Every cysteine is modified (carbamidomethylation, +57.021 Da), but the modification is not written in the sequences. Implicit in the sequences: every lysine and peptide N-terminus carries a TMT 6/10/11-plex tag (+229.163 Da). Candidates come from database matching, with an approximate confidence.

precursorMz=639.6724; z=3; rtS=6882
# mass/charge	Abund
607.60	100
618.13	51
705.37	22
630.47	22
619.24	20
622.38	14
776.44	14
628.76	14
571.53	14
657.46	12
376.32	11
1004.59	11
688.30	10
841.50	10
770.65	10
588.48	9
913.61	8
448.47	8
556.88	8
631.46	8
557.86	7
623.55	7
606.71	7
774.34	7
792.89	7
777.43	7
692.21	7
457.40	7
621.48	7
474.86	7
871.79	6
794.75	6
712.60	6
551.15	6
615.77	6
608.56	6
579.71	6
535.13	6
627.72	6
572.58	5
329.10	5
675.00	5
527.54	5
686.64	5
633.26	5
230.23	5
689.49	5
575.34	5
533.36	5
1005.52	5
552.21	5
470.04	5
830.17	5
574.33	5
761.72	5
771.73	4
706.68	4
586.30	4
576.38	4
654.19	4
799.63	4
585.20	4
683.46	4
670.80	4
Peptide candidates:
1) DGLAALAYHAGLSDSAR (0.99)
Chemical formula: C80[13C]4H134N23[15N]O27; Monoisotopic mass: 1915.9955 Da; Error: -0.1 ppm; Intensity explained: 29%; Backbone bonds with an ion: 7 of 16; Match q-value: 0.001; Species: Homo sapiens; Observed mass: 1915.995 Da; Order not fixed by the main ion series: D1-A4, G11-R17
Peak assignments:
y9++	457.40
b9++	571.53
y11++	574.33
b4	586.30
y6-H2O	630.47
y6-H2O isotope	631.46
b5	657.46
y7-NH3	688.30
y7-NH3 isotope	689.49
y7	705.37
b6	770.65
b6 isotope	771.73
y8	776.44
y8 isotope	777.43
b7	841.50
y9	913.61
b8	1004.59
b8 isotope	1005.52

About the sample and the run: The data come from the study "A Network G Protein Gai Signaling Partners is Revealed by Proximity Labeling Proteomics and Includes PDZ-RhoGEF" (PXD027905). Material from Homo sapiens was analysed. Proteins were subjected to digestion with trypsin. The mass spectrometer used was Orbitrap Fusion, with CID as the fragmentation method. Fragment tolerance: 0.5 m/z.